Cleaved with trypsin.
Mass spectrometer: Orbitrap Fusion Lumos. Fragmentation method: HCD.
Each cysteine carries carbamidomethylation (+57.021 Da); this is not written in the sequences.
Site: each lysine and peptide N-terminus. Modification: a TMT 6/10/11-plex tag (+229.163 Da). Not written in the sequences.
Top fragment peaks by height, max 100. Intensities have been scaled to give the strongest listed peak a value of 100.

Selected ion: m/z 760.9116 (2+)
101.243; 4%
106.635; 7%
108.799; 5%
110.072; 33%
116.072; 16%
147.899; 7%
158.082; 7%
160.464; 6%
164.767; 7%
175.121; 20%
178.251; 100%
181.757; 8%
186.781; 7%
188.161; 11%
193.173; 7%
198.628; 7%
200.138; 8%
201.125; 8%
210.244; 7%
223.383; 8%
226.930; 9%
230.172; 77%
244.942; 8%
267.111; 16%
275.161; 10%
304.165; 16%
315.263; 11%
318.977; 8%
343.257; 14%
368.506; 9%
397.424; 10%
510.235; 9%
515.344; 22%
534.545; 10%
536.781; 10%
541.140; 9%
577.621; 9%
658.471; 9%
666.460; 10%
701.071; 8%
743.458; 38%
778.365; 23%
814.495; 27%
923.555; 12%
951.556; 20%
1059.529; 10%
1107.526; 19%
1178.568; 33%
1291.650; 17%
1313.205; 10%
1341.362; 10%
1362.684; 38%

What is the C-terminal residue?
That is arginine (R).

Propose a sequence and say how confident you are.
IATVEAHHQ[Deamidated]ER
Certainty: near certain, 98%

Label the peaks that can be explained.
  110.072 Imm-H
  175.121 y1
  230.172 whole tag
  304.165 y2
  315.263 a1
  343.257 b1
  515.344 b3
  743.458 b5
  778.365 y6
  814.495 b6
  923.555 a7
  951.556 b7
  1107.526 y9
  1178.568 y10

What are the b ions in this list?
b1, b3, b5, b6 and b7.

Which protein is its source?
Rubrerythrin (Dhaf_0382, B8G1S6), residues 127 to 137.

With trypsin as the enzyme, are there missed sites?
It has none.

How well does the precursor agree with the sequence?
The error is +9.2 ppm relative to the theoretical m/z of 760.9046.